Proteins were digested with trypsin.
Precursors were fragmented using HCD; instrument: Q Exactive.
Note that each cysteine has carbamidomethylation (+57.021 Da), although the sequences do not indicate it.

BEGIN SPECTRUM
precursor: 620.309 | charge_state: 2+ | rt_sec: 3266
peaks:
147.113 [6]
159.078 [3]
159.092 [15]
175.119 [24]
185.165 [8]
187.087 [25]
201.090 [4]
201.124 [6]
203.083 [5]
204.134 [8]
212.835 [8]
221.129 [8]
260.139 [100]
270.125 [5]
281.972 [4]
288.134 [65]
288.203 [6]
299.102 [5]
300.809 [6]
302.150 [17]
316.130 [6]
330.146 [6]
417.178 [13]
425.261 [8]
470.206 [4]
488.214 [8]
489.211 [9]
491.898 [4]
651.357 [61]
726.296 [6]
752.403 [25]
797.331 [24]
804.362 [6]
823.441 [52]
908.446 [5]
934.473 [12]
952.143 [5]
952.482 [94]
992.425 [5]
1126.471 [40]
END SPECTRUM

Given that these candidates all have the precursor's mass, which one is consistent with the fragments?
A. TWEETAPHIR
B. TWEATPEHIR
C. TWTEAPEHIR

Answer: B

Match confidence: confident
Fragment matches: 175.12 [y1+ +R], 288.20 [y2+ +I], 425.26 [y3+ +H], 651.36 [y5+ +PE], 752.40 [y6+ +T], 823.44 [y7+ +A], 952.48 [y8+ +E], 288.13 [b2+ +TW], 417.18 [b3+ +E], 488.21 [b4+ +A], 934.47 [y8-H2O+], 270.13 [b2-H2O+], 470.21 [b4-H2O+], 260.14 [a2+], 316.13 [WE internal], 159.09 [imm. W]